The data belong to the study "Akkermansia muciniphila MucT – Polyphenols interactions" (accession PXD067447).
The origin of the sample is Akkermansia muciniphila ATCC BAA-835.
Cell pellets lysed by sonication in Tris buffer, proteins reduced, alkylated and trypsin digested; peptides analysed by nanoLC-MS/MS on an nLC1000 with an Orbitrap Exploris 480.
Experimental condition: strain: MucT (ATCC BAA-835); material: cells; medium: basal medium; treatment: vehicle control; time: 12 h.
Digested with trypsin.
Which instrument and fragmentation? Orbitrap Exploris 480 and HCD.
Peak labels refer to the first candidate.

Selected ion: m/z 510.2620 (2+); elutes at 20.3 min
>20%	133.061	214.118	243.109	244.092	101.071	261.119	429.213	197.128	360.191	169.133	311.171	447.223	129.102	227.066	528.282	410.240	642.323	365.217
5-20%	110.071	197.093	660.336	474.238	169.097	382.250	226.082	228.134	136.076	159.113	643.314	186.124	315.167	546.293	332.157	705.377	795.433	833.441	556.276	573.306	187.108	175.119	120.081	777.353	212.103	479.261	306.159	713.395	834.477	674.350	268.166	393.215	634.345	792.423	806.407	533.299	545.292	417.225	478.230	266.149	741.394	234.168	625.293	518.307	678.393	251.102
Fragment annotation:
133.061  y1
261.119  y2
360.191  y3
447.223  y4
806.407  y7
214.118  b2
311.171  b3
410.240  b4
573.306  b5
660.336  b6
243.109  y2-H2O
244.092  y2-NH3
429.213  y4-H2O
197.093  b2-NH3
393.215  b4-NH3
556.276  b5-NH3
642.323  b6-H2O
643.314  b6-NH3
741.394  b7-H2O
186.124  a2
159.113  internal SV-CO
169.097  internal SV-H2O
169.133  internal PV-CO
187.108  internal SV
197.128  internal PV
212.103  internal NP
228.134  internal VQ
251.102  internal YS
315.167  internal SVQ
474.238  internal NPVY
478.230  internal YSVQ
546.293  internal PVYSV
674.350  internal PVYSVQ
101.071  immonium Q
136.076  immonium Y
Top candidate: VNPVYSVQN
Probability: 0.99
Mods: none | Formula: C45H70N12O15 | Mass error: +1.1 ppm | Bonds covered: 7 of 8 | Source protein: Efflux transporter, RND family, MFP subunit (Amuc_2029, B2UP68)